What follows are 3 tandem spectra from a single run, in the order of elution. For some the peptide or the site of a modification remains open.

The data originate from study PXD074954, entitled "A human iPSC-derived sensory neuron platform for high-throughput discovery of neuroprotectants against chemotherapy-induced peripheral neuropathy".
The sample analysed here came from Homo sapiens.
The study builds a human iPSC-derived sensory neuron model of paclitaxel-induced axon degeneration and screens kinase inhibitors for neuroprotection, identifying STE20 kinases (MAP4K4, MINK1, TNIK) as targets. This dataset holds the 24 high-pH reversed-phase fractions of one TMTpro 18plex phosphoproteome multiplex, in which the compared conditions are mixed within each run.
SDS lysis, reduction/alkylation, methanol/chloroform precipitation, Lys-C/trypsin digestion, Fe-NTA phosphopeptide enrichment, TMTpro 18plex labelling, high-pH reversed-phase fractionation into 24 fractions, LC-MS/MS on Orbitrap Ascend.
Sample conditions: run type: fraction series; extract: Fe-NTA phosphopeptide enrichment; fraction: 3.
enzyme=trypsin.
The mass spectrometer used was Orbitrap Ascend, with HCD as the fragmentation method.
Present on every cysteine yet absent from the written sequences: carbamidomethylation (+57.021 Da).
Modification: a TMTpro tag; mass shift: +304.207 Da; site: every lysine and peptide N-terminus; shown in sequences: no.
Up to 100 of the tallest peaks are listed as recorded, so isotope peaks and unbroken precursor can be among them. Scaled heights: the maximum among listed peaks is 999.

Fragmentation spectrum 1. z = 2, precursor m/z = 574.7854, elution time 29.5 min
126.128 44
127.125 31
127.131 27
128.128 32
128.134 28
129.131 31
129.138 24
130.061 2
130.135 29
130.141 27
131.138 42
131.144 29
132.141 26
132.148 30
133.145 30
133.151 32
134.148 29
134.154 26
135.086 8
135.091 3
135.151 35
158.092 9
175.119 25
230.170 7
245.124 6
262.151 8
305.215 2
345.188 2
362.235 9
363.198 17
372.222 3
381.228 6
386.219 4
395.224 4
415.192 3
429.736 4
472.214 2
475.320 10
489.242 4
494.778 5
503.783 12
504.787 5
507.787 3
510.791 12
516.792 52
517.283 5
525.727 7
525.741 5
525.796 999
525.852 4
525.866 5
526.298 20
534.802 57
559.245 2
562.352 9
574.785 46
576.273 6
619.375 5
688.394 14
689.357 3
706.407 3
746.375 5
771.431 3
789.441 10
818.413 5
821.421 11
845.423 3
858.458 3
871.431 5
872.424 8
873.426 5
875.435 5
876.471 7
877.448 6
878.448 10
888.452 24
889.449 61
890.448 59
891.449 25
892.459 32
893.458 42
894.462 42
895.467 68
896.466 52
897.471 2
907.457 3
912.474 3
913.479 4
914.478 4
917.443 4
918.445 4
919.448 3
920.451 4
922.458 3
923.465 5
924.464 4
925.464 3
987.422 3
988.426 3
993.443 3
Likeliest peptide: GLSGS[+79.9663]TSR - 45%; GLS[+79.9663]GSTSR - 45%
Same sequence; the site is what is uncertain.
Peaks accounted for for the first candidate: 175.119 -> y1; 262.151 -> y2; 363.198 -> y3; 362.235 -> b1; 475.320 -> b2; 562.352 -> b3; 619.375 -> b4; 158.092 -> y1-NH3; 245.124 -> y2-NH3; 345.188 -> y3-H2O; 489.242 -> y5-H3PO4; 689.357 -> y7-H3PO4; 688.394 -> b5-H3PO4; 789.441 -> b6-H3PO4; 876.471 -> b7-H3PO4; 525.796 -> prec-H3PO4^2+; 574.785 -> prec^2+; 305.215 -> tag ion; 126.128 -> reporter ion; 127.125 -> reporter ion; 127.131 -> reporter ion; 128.128 -> reporter ion; 128.134 -> reporter ion; 129.131 -> reporter ion; 129.138 -> reporter ion; 130.135 -> reporter ion; 130.141 -> reporter ion; 131.138 -> reporter ion; 131.144 -> reporter ion; 132.141 -> reporter ion; 132.148 -> reporter ion; 133.145 -> reporter ion; 133.151 -> reporter ion; 134.148 -> reporter ion; 134.154 -> reporter ion; 135.151 -> reporter ion; 526.298 -> prec-H3PO4^2+ 13C

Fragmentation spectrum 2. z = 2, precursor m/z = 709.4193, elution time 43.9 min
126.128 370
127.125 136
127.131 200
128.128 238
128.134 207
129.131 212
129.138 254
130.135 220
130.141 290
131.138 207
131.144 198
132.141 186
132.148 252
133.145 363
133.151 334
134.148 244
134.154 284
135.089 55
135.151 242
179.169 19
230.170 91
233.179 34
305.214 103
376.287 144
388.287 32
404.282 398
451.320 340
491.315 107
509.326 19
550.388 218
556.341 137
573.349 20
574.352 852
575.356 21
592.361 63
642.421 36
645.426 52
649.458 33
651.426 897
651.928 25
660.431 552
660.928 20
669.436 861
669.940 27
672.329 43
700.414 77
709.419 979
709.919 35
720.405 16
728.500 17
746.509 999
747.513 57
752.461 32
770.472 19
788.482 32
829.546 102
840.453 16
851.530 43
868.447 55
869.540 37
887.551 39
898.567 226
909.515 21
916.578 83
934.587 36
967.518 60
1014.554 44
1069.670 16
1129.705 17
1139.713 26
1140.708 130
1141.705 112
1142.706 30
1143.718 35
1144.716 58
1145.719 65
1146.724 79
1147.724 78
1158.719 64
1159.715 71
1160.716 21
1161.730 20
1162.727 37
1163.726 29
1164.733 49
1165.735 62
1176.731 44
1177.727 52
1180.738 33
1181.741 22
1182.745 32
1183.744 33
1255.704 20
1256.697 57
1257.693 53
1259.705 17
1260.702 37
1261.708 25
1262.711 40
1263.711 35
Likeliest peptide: VST[+79.9663]PVVK - 98%
Calculated monoisotopic mass: 1416.8239 Da; Precursor mass error: +0.1 ppm; Bond coverage: 6 of 6
Peaks accounted for: 451.320 -> y1; 550.388 -> y2; 649.458 -> y3; 746.509 -> y4; 1014.554 -> y6; 404.282 -> b1; 491.315 -> b2; 672.329 -> b3; 868.447 -> b5; 967.518 -> b6; 728.500 -> y4-H2O; 829.546 -> y5-H3PO4; 909.515 -> y5-H2O; 916.578 -> y6-H3PO4; 574.352 -> b3-H3PO4; 770.472 -> b5-H3PO4; 869.540 -> b6-H3PO4; 376.287 -> a1; 840.453 -> a5; 660.431 -> prec-H3PO4^2+; 700.414 -> prec-H2O^2+; 709.419 -> prec^2+; 305.214 -> tag ion; 126.128 -> reporter ion; 127.125 -> reporter ion; 127.131 -> reporter ion; 128.128 -> reporter ion; 128.134 -> reporter ion; 129.131 -> reporter ion; 129.138 -> reporter ion; 130.135 -> reporter ion; 130.141 -> reporter ion; 131.138 -> reporter ion; 131.144 -> reporter ion; 132.141 -> reporter ion; 132.148 -> reporter ion; 133.145 -> reporter ion; 133.151 -> reporter ion; 134.148 -> reporter ion; 134.154 -> reporter ion; 135.151 -> reporter ion; 575.356 -> b3-H3PO4 13C; 660.928 -> prec-H3PO4^2+ 13C; 709.919 -> prec^2+ 13C; 747.513 -> y4 13C

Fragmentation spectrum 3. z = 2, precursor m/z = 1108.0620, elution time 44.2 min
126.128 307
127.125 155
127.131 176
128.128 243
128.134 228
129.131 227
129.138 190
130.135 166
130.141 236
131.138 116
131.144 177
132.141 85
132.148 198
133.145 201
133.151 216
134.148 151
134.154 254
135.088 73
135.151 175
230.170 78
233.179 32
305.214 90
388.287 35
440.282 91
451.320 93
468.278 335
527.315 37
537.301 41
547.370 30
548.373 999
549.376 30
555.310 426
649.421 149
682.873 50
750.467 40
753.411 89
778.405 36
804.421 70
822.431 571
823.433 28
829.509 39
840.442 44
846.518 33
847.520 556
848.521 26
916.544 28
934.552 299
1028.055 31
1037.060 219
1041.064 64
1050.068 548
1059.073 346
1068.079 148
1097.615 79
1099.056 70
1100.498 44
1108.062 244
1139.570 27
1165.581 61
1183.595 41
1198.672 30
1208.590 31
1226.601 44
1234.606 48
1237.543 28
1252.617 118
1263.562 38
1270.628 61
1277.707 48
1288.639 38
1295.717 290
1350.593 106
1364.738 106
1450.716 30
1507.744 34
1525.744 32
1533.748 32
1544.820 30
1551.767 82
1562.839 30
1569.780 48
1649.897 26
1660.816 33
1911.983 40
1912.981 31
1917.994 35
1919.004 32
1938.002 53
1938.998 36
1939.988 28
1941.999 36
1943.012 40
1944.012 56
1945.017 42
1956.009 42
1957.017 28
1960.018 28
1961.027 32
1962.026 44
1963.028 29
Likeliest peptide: YSPTS[+79.9663]PTYSPTTPK - 99%
Calculated monoisotopic mass: 2214.1107 Da; Precursor mass error: -0.5 ppm; Bond coverage: 12 of 13
Peaks accounted for: 451.320 -> y1; 548.373 -> y2; 649.421 -> y3; 750.467 -> y4; 847.520 -> y5; 934.552 -> y6; 1097.615 -> y7; 1198.672 -> y8; 1295.717 -> y9; 1660.816 -> y12; 468.278 -> b1; 555.310 -> b2; 753.411 -> b4; 829.509 -> y5-H2O; 916.544 -> y6-H2O; 1277.707 -> y9-H2O; 1364.738 -> y10-H3PO4; 682.873 -> y10-H3PO4^2+; 1562.839 -> y12-H3PO4; 537.301 -> b2-H2O; 822.431 -> b5-H3PO4; 1100.498 -> b7-H2O; 1183.595 -> b8-H3PO4; 1263.562 -> b8-H2O; 1270.628 -> b9-H3PO4; 1350.593 -> b9-H2O; 1569.780 -> b12-H3PO4; 440.282 -> a1; 527.315 -> a2; 1059.073 -> prec-H3PO4^2+; 1099.056 -> prec-H2O^2+; 1108.062 -> prec^2+; 305.214 -> tag ion; 126.128 -> reporter ion; 127.125 -> reporter ion; 127.131 -> reporter ion; 128.128 -> reporter ion; 128.134 -> reporter ion; 129.131 -> reporter ion; 129.138 -> reporter ion; 130.135 -> reporter ion; 130.141 -> reporter ion; 131.138 -> reporter ion; 131.144 -> reporter ion; 132.141 -> reporter ion; 132.148 -> reporter ion; 133.145 -> reporter ion; 133.151 -> reporter ion; 134.148 -> reporter ion; 134.154 -> reporter ion; 135.151 -> reporter ion; 549.376 -> y2 13C; 823.433 -> b5-H3PO4 13C; 848.521 -> y5 13C